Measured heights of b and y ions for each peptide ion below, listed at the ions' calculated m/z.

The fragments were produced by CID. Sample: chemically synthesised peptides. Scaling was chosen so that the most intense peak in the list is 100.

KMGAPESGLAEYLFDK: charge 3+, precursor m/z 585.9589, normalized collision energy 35
243.131   3 = b5++
260.143   3 = b2
261.650   1 = y4++
262.140   18 = y2
343.181   3 = y5++
351.168   2 = b7++
379.679   4 = b8++
388.201   90 = b4
407.703   7 = y6++
409.208   70 = y3
436.221   29 = b9++
443.221   50 = y7++
471.739   40 = b10++
485.254   10 = b5
499.763   10 = y8++
522.292   49 = y4
528.274   11 = y9++
536.261   58 = b11++
571.790   13 = y10++
614.297   8 = b6
617.792   36 = b12++
636.311   2 = y11++
674.334   79 = b13++
685.356   81 = y5
701.329   8 = b7
720.356   1 = y13++
747.869   49 = b14++
748.867   21 = y14++
758.350   17 = b8
805.382   47 = b15++
814.398   100 = y6
871.434   29 = b9
885.435   75 = y7
942.471   9 = b10
998.519   4 = y8
1055.541   2 = y9
1071.514   2 = b11

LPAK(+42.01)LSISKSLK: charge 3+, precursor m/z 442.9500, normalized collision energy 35
211.144   2 = b2
282.181   1 = b3
338.224   1 = y6++
347.229   1 = y3
381.740   1 = y7++
452.287   2 = b4
475.324   1 = y4
523.334   3 = y9++
558.853   37 = y10++
562.356   6 = y5
565.371   1 = b5
607.379   100 = y11++
652.403   3 = b6
675.440   2 = y6
762.472   1 = y7

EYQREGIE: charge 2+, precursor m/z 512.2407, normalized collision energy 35
148.060   57 = y1
261.145   30 = y2
293.113   17 = b2
318.166   23 = y3
366.188   10 = y6++
421.172   13 = b3
438.714   60 = b7++
447.209   60 = y4
447.719   73 = y7++
577.273   13 = b4
603.310   100 = y5
706.315   10 = b5
731.368   37 = y6
763.337   17 = b6
876.421   73 = b7

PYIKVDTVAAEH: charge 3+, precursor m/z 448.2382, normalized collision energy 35
143.063   2 = y2++
156.077   15 = y1
214.100   5 = y4++
261.123   13 = b2
263.635   3 = y5++
285.119   5 = y2
301.189   4 = b5++
314.158   2 = y6++
356.156   16 = y3
358.703   23 = b6++
371.672   4 = y7++
374.207   12 = b3
409.226   19 = b7++
421.206   7 = y8++
427.194   100 = y4
458.761   5 = b8++
485.254   18 = y9++
494.279   5 = b9++
502.302   4 = b4
526.262   14 = y5
529.798   7 = b10++
541.796   42 = y10++
594.319   10 = b11++
601.371   6 = b5
623.327   62 = y11++
627.310   18 = y6
716.398   5 = b6
742.337   6 = y7
817.445   6 = b7
841.405   7 = y8
916.514   2 = b8
969.500   2 = y9
987.551   1 = b9
1058.588   1 = b10

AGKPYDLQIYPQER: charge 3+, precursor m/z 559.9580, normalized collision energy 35
257.161   19 = b3
265.140   14 = y4++
304.162   1 = y2
346.672   27 = y5++
373.198   6 = b7++
403.214   14 = y6++
432.220   4 = y3
437.227   32 = b8++
467.243   12 = y7++
493.769   63 = b9++
517.277   1 = b5
523.785   3 = y8++
529.273   100 = y4
575.301   18 = b10++
623.827   2 = b11++
632.304   7 = b6
692.336   88 = y5
711.357   4 = y11++
745.388   15 = b7
752.378   2 = b13++
775.404   1 = y12++
805.420   37 = y6
873.446   25 = b8
933.479   2 = y7
986.531   16 = b9
1149.594   4 = b10

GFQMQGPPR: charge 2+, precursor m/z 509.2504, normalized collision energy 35
175.119   3 = y1
205.097   9 = b2
272.172   3 = y2
333.156   31 = b3
369.224   97 = y3
407.205   49 = y7++
426.246   100 = y4
464.196   25 = b4
480.740   11 = y8++
554.305   35 = y5
592.255   46 = b5
649.276   69 = b6
685.345   50 = y6
746.329   2 = b7
813.404   15 = y7
843.382   3 = b8